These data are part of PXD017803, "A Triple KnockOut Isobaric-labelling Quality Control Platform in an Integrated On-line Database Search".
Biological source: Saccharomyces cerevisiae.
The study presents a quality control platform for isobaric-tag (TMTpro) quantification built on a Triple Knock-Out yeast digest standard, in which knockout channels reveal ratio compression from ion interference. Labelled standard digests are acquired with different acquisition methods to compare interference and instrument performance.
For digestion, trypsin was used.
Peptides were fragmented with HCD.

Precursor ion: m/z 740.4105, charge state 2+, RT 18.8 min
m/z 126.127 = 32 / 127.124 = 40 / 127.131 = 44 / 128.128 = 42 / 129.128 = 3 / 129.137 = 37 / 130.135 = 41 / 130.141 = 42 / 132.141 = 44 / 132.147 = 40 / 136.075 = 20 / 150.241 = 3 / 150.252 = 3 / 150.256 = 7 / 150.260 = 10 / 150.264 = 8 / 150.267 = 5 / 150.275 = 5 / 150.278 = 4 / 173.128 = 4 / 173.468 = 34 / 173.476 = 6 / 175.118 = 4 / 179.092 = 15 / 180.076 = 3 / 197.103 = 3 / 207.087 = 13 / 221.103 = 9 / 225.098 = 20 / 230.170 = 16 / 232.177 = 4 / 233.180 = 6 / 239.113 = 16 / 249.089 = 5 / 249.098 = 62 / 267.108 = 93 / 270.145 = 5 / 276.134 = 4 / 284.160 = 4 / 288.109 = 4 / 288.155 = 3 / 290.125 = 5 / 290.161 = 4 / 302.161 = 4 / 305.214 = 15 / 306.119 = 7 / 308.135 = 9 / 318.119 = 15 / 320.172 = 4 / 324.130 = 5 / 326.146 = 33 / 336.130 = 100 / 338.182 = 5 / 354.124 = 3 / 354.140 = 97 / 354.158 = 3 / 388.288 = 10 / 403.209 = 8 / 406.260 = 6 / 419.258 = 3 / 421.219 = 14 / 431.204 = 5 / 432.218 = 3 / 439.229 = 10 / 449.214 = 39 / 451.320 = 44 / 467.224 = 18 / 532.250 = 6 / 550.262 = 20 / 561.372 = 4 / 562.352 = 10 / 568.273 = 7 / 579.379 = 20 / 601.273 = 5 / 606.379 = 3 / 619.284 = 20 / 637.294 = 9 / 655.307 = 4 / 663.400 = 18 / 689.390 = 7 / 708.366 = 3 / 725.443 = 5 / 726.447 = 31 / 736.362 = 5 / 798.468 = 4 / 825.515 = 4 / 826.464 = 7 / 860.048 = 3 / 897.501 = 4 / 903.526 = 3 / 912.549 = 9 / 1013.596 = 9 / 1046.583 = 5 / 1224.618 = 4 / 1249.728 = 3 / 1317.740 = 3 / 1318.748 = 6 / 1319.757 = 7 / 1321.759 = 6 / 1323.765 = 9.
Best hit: [Acetyl]-SHSLTSVFQK[iTRAQ8plex] - very high
Modifications: acetylation on the N-terminus and an iTRAQ 8-plex tag on K10
Theoretical neutral mass: 1478.8036 Da
Precursor error: +1.9 ppm
Explained intensity: 48%
Bonds covered: 8 of 9
Observed mass: 1478.806 Da
Fragment assignments: 336.130 (b3-H2O+) | 354.140 (b3+) | 267.108 (b2+) | 249.098 (b2-H2O+) | 451.320 (y1+) | 449.214 (b4-H2O+) | 326.146 (a3+) | 726.447 (y3+) | 550.262 (b5-H2O+) | 579.379 (y2+) | 225.098 (internal-HS) | 467.224 (b4+) | 239.113 (a2+) | 305.214 (intact tag) | 207.087 (internal-HS-H2O) | 439.229 (a4+) | 562.352 (y2-NH3+) | 1013.596 (y6+) | 912.549 (y5+) | 637.294 (b6-H2O+) | 568.273 (b5+) | 338.182 (internal-HSL) | 736.362 (b7-H2O+) | 270.145 (internal-TSV-H2O) | 276.134 (internal-FQ) | 825.515 (y4+) | 561.372 (y2-H2O+) | 655.307 (b6+) | 320.172 (internal-HSL-H2O) | 288.155 (internal-TSV) | 197.103 (internal-HS-CO)